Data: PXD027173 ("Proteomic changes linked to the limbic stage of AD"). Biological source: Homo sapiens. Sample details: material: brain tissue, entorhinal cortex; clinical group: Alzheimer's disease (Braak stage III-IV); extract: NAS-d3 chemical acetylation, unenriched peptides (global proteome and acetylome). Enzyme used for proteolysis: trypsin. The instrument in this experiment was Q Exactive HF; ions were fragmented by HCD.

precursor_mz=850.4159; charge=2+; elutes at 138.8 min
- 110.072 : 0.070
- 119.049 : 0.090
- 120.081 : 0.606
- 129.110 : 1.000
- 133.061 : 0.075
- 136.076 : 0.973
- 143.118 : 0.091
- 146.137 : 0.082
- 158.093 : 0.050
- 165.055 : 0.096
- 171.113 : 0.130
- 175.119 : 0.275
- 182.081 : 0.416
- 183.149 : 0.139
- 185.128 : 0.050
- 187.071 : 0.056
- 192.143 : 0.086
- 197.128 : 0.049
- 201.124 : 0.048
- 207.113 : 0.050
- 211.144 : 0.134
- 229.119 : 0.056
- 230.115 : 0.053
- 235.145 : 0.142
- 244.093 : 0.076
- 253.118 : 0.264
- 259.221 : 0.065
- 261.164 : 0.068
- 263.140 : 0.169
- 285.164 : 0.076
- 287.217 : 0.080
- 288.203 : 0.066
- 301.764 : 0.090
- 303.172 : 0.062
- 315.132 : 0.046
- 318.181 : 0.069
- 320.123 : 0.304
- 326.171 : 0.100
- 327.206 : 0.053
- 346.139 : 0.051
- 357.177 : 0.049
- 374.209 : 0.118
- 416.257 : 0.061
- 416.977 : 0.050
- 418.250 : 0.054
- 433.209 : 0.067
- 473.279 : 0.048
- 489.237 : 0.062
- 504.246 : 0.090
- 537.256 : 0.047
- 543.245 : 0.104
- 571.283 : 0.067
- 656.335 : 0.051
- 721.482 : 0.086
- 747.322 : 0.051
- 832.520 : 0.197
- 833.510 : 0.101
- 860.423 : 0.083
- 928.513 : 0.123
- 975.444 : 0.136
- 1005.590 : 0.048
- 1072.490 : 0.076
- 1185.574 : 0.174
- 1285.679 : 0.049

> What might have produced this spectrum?
DGFLADQLDPIYVAY
Assignment confidence: very strong, 99%
Other candidates: none in contention

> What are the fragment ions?
182.081 [y1], 253.118 [y2], 320.123 [b3], 433.209 [b4], 504.246 [b5], 747.322 [b7], 860.423 [b8], 975.444 [b9], 1072.490 [b10], 1185.574 [b11], 315.132 [internal-ADQ], 318.181 [internal-GFL], 326.171 [internal-LDP], 357.177 [internal-DQL], 374.209 [internal-PIY], 473.279 [internal-PIYV], 489.237 [internal-DPIY], 120.081 [imm(F)], 136.076 [imm(Y)]

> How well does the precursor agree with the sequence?
The deviation from the calculated m/z of 850.4143 is +1.8 ppm.

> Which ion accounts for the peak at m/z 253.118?
The peak at m/z 253.118 belongs to y2, i.e. the last 2 residues (AY), charge 1+.